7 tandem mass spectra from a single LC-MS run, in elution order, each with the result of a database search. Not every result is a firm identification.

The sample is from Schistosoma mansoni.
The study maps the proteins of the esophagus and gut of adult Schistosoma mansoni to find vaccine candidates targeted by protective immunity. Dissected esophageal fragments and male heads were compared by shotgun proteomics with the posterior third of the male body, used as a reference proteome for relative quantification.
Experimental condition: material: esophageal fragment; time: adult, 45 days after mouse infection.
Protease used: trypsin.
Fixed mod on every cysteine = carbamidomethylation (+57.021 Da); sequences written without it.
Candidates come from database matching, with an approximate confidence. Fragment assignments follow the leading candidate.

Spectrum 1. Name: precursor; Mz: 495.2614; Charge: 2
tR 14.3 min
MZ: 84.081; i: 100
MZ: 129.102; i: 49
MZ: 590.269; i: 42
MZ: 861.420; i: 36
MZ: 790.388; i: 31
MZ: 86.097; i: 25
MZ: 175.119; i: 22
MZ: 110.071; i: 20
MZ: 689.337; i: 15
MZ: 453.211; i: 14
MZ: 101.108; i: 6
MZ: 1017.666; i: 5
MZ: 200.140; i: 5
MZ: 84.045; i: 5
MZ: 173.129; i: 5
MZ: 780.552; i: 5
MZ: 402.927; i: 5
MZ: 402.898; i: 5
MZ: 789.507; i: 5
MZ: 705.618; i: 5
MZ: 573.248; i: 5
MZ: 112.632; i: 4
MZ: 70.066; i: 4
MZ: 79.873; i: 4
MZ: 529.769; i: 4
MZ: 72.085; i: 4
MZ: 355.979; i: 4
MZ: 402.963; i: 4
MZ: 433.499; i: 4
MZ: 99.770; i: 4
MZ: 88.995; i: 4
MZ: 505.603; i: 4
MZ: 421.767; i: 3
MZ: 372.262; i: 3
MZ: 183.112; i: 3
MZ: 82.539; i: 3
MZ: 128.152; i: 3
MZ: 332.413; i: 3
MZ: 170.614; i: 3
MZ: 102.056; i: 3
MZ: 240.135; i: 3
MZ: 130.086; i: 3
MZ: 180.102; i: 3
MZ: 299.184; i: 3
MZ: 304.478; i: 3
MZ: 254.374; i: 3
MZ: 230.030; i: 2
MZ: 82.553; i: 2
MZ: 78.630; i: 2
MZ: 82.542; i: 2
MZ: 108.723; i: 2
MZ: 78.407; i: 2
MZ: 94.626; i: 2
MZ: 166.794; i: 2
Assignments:
y1 +R 175.119
y3 +YD 453.211
y4 +H 590.269
y5 +V 689.337
y6 +T 790.388
y7 +A 861.420
b2 +KA 200.140
y4-NH3 573.248
b2-NH3 183.112
a1 101.108
immonium K-NH3 84.081
immonium H 110.071
Hits:
1) KATVHYDR, probability 99%
Share of listed intensity explained: 59%
Residues the ladder does not order: Y6-D7

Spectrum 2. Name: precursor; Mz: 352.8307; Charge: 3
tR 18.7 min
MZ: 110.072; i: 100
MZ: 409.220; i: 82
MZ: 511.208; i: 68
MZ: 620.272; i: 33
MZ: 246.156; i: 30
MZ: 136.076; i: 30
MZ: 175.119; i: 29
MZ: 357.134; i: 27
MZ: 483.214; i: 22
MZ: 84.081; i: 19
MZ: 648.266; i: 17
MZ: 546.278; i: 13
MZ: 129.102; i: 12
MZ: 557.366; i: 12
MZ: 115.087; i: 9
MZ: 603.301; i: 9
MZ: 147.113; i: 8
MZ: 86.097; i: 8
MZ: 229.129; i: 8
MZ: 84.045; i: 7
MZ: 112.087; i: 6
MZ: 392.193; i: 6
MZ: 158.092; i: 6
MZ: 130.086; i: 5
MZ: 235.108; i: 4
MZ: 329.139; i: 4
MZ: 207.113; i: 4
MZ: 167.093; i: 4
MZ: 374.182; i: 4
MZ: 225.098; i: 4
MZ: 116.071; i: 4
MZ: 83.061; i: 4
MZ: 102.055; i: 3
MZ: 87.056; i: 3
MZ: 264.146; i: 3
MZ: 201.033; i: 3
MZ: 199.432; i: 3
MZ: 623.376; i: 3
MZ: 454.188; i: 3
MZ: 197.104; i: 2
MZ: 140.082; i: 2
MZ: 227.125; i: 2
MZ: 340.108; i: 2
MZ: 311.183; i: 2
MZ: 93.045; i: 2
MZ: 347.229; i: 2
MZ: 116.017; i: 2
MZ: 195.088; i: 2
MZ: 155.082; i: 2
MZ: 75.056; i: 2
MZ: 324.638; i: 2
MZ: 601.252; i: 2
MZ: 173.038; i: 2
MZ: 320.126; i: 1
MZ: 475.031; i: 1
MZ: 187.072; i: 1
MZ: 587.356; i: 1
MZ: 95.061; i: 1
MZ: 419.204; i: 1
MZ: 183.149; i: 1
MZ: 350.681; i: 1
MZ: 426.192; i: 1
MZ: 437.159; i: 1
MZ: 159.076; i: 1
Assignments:
y1 +R 175.119
y3 +FS 409.220
b6 648.266
y1-NH3 158.092
y3-NH3 392.193
b2-H2O 155.082
a6 620.272
immonium L/I 86.097
immonium R-NH3 112.087
Hits:
1) TAICSDFSR, probability 70%
2) another sequence or form, probability 30%

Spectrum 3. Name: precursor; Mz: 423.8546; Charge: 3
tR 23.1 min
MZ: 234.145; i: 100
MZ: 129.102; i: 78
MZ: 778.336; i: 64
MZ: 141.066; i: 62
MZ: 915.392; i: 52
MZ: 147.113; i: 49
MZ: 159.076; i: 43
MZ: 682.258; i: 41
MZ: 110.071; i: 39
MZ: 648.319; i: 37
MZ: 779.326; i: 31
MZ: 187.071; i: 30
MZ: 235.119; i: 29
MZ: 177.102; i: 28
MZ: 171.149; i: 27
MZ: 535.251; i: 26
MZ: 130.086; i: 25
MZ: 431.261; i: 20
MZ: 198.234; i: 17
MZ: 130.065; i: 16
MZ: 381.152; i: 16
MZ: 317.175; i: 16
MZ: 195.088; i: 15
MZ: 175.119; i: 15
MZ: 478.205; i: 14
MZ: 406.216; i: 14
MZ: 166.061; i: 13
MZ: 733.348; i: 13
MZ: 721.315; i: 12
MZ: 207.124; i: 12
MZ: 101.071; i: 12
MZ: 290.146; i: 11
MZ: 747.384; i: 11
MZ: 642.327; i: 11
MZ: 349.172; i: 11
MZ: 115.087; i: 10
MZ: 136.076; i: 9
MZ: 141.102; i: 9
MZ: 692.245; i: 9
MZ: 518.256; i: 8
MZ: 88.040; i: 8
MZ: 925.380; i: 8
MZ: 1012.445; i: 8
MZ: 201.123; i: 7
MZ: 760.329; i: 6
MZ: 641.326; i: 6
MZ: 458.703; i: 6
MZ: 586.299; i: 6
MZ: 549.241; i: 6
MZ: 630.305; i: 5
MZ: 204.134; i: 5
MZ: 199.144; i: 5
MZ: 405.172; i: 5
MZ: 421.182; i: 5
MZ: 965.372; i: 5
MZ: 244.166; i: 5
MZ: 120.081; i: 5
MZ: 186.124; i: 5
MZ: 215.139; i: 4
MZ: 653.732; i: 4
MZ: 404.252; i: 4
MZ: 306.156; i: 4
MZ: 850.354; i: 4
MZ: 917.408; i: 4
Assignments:
y1 +K 147.113
y2 +S 234.145
y3 +D 349.172
y4 +W 535.251
y6 +AD 721.315
y7 +G 778.336
y8 +H 915.392
y9 +P 1012.445
b2 +AD 187.071
b6 549.241
y1-H2O 129.102
y1-NH3 130.086
y7-H2O 760.329
a2 159.076
internal-HG 195.088
internal-PH-CO 207.124
internal-PH 235.119
internal-APH 306.156
internal-HGAD 381.152
internal-DAPH 421.182
internal-PHGAD 478.205
immonium D 88.040
immonium H 110.071
Hits:
1) ADAPHGADWDSK, probability 99%
Share of listed intensity explained: 55%
Organism: Schistosoma mansoni
Residues the ladder does not order: A1-D2, A7-D8

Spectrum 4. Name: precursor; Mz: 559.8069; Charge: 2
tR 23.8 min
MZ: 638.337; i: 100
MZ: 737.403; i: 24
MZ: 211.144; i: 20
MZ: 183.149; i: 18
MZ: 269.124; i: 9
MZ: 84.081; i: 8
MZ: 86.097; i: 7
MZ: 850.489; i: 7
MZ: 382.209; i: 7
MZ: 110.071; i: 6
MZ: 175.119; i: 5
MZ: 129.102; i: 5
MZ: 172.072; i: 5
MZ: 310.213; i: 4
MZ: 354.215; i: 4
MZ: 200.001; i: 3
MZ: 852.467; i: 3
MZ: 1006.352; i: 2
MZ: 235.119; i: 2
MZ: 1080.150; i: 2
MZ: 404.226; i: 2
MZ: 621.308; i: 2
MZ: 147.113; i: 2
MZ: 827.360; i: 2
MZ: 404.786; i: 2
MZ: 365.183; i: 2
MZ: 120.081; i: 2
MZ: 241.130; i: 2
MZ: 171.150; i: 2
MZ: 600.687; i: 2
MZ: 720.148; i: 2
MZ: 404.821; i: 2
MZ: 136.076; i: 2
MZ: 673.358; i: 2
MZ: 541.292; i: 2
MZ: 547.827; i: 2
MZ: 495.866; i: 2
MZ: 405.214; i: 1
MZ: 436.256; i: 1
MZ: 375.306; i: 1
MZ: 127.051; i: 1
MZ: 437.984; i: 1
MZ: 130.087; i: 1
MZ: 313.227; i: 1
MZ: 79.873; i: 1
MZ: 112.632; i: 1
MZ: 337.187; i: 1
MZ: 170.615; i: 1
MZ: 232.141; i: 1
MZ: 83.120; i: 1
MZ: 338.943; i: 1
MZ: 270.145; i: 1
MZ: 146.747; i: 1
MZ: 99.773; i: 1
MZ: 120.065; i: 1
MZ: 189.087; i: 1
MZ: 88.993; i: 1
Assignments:
y1 +R 175.119
y2 +G 232.141
y4 +TA 404.226
y6 +PH 638.337
y7 +V 737.403
y8 +I 850.489
b2 +GN 172.072
b3 +P 269.124
b4 +I 382.209
y6-NH3 621.308
b4-NH3 365.183
a3 241.130
a4 354.215
internal-PI-CO 183.149
internal-PI 211.144
internal-PH 235.119
internal-PIV 310.213
immonium L/I 86.097
immonium H 110.071
Hits:
1) GNPIVPHTAGR, probability 99%
Share of listed intensity explained: 77%
Organism: Schistosoma mansoni
Residues the ladder does not order: G1-N2, P6-H7, T8-A9

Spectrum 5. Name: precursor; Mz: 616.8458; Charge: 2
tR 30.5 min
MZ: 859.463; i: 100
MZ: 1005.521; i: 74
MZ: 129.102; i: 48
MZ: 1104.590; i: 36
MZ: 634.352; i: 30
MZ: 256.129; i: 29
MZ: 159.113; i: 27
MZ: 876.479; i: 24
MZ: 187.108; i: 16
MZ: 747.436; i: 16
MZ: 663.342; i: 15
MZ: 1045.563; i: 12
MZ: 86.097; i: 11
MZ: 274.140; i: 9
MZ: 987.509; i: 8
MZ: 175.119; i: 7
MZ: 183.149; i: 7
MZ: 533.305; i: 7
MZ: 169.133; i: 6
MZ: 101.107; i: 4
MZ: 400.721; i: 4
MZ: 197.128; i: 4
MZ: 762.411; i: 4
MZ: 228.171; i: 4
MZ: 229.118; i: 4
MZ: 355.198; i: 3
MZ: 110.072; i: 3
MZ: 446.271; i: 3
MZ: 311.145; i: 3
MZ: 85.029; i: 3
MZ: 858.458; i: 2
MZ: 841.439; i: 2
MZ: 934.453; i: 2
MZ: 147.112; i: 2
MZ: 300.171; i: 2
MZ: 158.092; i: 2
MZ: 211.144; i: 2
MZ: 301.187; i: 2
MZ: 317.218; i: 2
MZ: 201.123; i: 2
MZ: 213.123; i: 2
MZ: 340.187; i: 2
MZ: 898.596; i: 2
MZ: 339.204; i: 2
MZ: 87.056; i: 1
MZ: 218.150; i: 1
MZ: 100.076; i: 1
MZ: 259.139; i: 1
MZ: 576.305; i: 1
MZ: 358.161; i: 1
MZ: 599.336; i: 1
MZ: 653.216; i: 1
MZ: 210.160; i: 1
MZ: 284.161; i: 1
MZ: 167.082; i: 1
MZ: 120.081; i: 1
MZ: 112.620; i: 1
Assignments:
y1 +R 175.119
y4 +GLT 446.271
y5 +S 533.305
y6 +T 634.352
y7 +I 747.436
y8 +E 876.479
y9 +E 1005.521
y10 +V 1104.590
b2 +KV 228.171
b5 +EEI 599.336
b5²⁺ 300.171
y1-NH3 158.092
y2-NH3 259.139
y9-H2O 987.509
b2-H2O 210.160
b2-NH3 211.144
b3-H2O 339.204
b3-NH3 340.187
a1 101.107
internal-VE-CO 201.123
internal-VE 229.118
internal-VEE 358.161
immonium L/I 86.097
Hits:
1) KVEEITSGLTR, probability 99%
Share of listed intensity explained: 43%
Organism: Schistosoma mansoni
Residues the ladder does not order: G8-T10

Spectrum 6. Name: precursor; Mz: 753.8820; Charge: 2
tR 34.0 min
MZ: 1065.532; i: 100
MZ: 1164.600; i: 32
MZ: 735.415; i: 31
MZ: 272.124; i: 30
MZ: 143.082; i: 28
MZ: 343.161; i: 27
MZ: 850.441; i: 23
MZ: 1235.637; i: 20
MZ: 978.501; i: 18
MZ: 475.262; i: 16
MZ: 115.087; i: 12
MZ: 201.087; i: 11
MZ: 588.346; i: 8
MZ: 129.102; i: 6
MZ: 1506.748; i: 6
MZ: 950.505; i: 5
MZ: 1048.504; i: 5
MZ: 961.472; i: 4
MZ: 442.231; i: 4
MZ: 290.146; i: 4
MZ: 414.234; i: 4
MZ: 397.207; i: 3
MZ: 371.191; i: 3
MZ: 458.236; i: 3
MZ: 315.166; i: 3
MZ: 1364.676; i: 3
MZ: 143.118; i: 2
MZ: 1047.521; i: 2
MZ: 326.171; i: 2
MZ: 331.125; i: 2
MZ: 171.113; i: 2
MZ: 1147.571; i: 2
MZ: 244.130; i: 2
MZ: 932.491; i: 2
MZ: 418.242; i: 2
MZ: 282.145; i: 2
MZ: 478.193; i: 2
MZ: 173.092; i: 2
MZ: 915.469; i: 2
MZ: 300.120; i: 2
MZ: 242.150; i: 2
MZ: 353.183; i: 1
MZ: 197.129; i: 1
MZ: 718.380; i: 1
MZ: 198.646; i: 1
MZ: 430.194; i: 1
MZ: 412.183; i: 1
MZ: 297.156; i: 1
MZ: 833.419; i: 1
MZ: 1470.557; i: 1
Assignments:
y2 +RD 290.146
y3 +K 418.242
y4 +G 475.262
y5 +I 588.346
y6 +F 735.415
y7 +D 850.441
y8 +Q 978.501
y9 +S 1065.532
y10 +V 1164.600
y11 +A 1235.637
y12 +E 1364.676
b2 +AA 143.082
b3 +E 272.124
b4 +A 343.161
b5 +V 442.231
y4-NH3 458.236
y7-NH3 833.419
y8-NH3 961.472
y9-H2O 1047.521
y9-NH3 1048.504
y10-NH3 1147.571
a2 115.087
a3 244.130
a4 315.166
a5 414.234
prec 1506.748
internal-AV-CO 143.118
internal-AV 171.113
internal-AE-CO 173.092
internal-AE 201.087
internal-SQD 331.125
internal-AEAV 371.191
internal-VSQD 430.194
internal-SQDF 478.193
Hits:
1) AAEAVSQDFIGKRD, probability 99%
Share of listed intensity explained: 92%
Organism: Schistosoma mansoni
Residues the ladder does not order: R13-D14

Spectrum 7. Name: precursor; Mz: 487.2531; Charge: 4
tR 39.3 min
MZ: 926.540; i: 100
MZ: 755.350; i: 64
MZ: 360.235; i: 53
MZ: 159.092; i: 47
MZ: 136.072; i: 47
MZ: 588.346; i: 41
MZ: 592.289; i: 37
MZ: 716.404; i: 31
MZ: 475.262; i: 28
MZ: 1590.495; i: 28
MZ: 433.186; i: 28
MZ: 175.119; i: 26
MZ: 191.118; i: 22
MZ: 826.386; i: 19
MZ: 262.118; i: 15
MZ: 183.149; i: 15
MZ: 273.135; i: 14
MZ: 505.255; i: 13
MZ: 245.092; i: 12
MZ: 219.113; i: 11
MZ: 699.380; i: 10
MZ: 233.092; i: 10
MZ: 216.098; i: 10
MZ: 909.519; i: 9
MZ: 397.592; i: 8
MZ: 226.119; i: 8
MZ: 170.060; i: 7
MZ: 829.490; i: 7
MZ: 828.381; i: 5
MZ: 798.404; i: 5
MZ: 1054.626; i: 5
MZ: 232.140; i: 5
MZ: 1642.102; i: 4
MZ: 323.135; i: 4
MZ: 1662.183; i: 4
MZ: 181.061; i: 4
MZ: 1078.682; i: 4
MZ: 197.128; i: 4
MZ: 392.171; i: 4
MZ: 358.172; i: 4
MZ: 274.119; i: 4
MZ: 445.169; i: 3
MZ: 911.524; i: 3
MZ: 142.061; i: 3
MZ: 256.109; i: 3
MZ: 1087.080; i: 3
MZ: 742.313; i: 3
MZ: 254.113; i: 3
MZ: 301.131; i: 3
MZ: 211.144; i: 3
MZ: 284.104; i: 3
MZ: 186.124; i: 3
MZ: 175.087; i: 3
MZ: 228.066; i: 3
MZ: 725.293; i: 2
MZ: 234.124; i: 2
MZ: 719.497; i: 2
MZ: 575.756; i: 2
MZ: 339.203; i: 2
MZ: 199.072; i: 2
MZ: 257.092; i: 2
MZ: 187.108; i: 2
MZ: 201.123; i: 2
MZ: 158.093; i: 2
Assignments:
y1 +R 175.119
y3 +GK 360.235
y4 +D 475.262
y4³⁺ 159.092
y5 +I 588.346
y6 +Q 716.404
y7 +I 829.490
y8 +P 926.540
y9 +K 1054.626
b2 +FN 262.118
y1-NH3 158.093
y6-NH3 699.380
y8-NH3 909.519
b2-NH3 245.092
a2 234.124
internal-PI-CO 183.149
internal-GK 186.124
internal-PI 211.144
internal-SQ 216.098
internal-WS-H2O 256.109
internal-NW-CO 273.135
internal-WS 274.119
internal-NW 301.131
internal-PIQ 339.203
internal-NDK 358.172
internal-SQND 445.169
Hits:
1) FNWSQNDKPIQIDGKR, probability 99%
Share of listed intensity explained: 54%
Residues the ladder does not order: F1-N2, W3-D7, G14-K15
Likely co-fragmented peptide: FAYSICGR [z=2] - b2 219.113, y2 232.140, y3 392.171, y4 505.255, y5 592.289, y6 755.350, y7 826.386